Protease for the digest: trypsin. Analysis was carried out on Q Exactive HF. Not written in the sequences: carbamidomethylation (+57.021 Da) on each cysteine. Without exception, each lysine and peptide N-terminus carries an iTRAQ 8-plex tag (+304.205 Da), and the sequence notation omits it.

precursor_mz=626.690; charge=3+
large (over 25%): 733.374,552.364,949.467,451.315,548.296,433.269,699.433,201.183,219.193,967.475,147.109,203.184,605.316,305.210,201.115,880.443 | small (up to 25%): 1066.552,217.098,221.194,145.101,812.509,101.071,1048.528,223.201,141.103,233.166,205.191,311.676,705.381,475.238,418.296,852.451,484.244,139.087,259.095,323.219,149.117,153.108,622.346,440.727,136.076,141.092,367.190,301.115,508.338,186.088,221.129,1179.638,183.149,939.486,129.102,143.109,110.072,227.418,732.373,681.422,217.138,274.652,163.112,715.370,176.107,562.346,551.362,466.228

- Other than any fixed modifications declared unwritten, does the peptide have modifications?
  Negative.

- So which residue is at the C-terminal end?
  Lysine, written K.

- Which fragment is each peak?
  m/z 451.315: y1+ +K
m/z 552.364: y2+ +T
m/z 699.433: y3+ +F
m/z 812.509: y4+ +L
m/z 433.269: b1+ +Q
m/z 548.296: b2+ +D
m/z 605.316: b3+ +G
m/z 733.374: b4+ +Q
m/z 880.443: b5+ +F
m/z 967.475: b6+ +S
m/z 1066.552: b7+ +V
m/z 1179.638: b8+ +L
m/z 681.422: y3-H2O+
m/z 715.370: b4-H2O+
m/z 949.467: b6-H2O+
m/z 1048.528: b7-H2O+
m/z 705.381: a4+
m/z 852.451: a5+
m/z 939.486: a6+
m/z 186.088: int. GQ
m/z 301.115: int. DGQ
m/z 101.071: imm(Q)
m/z 305.210: intact tag

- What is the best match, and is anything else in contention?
  QDGQFSVLFTK
Confidence: confident

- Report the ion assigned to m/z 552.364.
  m/z 552.364: y2+, the last 2 residues (TK), charge 1+.